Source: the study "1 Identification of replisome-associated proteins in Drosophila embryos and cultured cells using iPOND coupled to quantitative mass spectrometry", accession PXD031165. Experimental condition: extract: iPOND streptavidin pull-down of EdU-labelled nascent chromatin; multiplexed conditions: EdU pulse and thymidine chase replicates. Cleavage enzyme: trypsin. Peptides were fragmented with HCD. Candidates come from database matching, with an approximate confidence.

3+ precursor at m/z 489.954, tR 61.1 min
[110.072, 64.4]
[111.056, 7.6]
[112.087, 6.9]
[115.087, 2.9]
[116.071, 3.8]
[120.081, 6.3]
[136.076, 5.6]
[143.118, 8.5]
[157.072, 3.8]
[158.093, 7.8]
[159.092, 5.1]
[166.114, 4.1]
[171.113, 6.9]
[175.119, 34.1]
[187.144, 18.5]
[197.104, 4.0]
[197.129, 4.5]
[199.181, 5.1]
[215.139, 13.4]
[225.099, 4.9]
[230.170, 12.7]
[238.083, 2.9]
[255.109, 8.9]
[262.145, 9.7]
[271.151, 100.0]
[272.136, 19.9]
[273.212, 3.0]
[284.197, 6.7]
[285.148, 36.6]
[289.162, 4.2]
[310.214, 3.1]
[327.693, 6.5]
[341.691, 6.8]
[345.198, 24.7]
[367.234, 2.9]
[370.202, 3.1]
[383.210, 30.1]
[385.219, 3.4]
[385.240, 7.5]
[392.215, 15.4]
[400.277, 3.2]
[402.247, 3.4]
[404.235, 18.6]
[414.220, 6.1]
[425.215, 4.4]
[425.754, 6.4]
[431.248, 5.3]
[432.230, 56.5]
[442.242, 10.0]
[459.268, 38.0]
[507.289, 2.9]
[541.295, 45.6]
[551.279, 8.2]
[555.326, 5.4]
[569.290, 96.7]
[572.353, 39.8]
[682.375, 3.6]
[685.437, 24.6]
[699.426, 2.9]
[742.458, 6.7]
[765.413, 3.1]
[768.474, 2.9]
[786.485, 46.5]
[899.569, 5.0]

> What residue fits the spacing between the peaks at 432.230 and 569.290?
Observed 137.060, residue mass 137.059, matched to histidine (H).

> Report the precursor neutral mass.
Result 1466.840 Da; calc: (m/z − 1.00728) × 3.

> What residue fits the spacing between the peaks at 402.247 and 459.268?
The step is 57.021; glycine (G) has residue mass 57.021 and matches it.

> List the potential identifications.
[TMT6plex]-DSHITLIGLNR
Posterior probability: 0.99
Close rivals: none

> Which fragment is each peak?
immonium H (110.072); immonium R-NH3 (112.087); internal IG-CO (143.118); y1-NH3 (158.093); internal IG (171.113); y1 (175.119); internal IT-CO (187.144); internal SH-CO (197.104); internal IT-H2O (197.129); internal IT (215.139); internal SH (225.099); whole tag (230.170); y2-H2O (271.151); y2-NH3 (272.136); internal LIG (284.197); b3++ (285.148); y2 (289.162); b4++ (341.691); b1 (345.198); b5-H2O++ (383.210); y3-NH3 (385.219); b5++ (392.215); y3 (402.247); a2 (404.235); b2-H2O (414.220); b2 (432.230); y4-NH3 (442.242); y4 (459.268); a3 (541.295); b3-H2O (551.279); y5-NH3 (555.326); b3 (569.290); y5 (572.353); b4 (682.375); y6 (685.437); b5-H2O (765.413); y7-H2O (768.474); y7 (786.485); y8 (899.569)